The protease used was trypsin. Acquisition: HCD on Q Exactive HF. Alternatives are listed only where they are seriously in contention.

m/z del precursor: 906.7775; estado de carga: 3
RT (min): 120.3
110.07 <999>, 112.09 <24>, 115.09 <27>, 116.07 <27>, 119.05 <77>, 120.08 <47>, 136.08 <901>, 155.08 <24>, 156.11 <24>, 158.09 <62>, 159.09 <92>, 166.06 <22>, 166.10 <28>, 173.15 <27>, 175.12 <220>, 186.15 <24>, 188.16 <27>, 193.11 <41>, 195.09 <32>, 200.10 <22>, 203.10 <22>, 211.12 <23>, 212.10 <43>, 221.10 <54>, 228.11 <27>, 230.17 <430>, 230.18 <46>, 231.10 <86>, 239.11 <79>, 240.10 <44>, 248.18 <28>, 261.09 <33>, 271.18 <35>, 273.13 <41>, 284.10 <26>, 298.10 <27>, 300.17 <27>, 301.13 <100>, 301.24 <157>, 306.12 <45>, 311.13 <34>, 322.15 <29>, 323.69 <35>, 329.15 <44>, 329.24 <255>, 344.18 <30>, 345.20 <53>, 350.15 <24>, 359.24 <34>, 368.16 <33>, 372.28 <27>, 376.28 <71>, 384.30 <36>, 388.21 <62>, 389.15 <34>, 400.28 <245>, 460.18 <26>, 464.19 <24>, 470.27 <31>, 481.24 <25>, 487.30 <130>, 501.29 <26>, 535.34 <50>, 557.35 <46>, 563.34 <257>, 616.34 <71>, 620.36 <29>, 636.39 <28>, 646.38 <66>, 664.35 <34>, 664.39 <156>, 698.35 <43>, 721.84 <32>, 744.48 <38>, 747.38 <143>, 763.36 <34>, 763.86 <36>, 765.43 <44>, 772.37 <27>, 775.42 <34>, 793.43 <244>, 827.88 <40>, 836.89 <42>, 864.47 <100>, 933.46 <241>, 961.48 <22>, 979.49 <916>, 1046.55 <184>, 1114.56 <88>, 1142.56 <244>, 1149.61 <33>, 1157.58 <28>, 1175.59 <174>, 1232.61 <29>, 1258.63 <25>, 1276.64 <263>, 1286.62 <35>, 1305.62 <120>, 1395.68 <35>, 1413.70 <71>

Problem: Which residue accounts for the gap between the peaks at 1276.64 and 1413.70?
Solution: A residue mass of 137.06, that of histidine (H), matches the observed gap of 137.06.

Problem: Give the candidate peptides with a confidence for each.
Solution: (+229.16)-VAYTEADYYHTELWMEQALR
Est. probability: 99%

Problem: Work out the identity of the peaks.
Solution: immonium H at 110.07 | immonium R-NH3 at 112.09 | immonium Y at 136.08 | y1-NH3 at 158.09 | immonium W at 159.09 | y1 at 175.12 | int(QA) at 200.10 | int(TE-CO) at 203.10 | int(HT-CO) at 211.12 | int(HT-H2O) at 221.10 | cleaved tag at 230.17 | int(TE) at 231.10 | int(HT) at 239.11 | int(ME) at 261.09 | y2-NH3 at 271.18 | int(YH-CO) at 273.13 | int(LW) at 300.17 | int(YH) at 301.13 | a1 at 301.24 | int(EQA-H2O) at 311.13 | int(EQA) at 329.15 | b1 at 329.24 | int(TEL) at 344.18 | int(HTE-H2O) at 350.15 | y3 at 359.24 | int(HTE) at 368.16 | a2 at 372.28 | int(MEQ) at 389.15 | b2 at 400.28 | int(MEQA) at 460.18 | int(YYH) at 464.19 | y4-NH3 at 470.27 | int(HTEL) at 481.24 | y4 at 487.30 | a3 at 535.34 | b3 at 563.34 | y5 at 616.34 | a4 at 636.39 | b4-H2O at 646.38 | b4 at 664.39 | y11-H2O++ at 698.35 | b10++ at 721.84 | y6 at 747.38 | b11-H2O++ at 763.36 | b11-H2O++ M+1 at 763.86 | a5 at 765.43 | b11++ at 772.37 | b5-H2O at 775.42 | b5 at 793.43 | b12-H2O++ at 827.88 | b12++ at 836.89 | b6 at 864.47 | y7 at 933.46 | b7-H2O at 961.48 | b7 at 979.49 | y8 at 1046.55 | a8 at 1114.56 | b8 at 1142.56 | y9-H2O at 1157.58 | y9 at 1175.59 | y10-H2O at 1258.63 | y10 at 1276.64 | b9 at 1305.62 | y11-H2O at 1395.68 | y11 at 1413.70